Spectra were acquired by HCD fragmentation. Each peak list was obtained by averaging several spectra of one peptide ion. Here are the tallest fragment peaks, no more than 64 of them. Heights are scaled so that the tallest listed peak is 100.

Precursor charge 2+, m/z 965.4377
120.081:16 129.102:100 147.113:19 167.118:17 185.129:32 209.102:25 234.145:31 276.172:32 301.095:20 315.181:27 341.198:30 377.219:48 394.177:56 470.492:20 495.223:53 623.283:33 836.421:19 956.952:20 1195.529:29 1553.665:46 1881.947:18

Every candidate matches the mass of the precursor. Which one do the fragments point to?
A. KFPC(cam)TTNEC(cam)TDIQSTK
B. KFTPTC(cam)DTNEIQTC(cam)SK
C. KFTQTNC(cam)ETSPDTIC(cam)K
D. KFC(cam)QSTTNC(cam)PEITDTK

It's B: KFTPTC(cam)DTNEIQTC(cam)SK.

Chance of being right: 0.99
Peak labels:
- 120.08: imm. F
- 129.10: y1-H2O
- 147.11: y1
- 234.15: y2
- 276.17: b2
- 377.22: b3
- 394.18: y3
- 495.22: y4
- 623.28: y5
- 1195.53: y10
- 1553.67: y13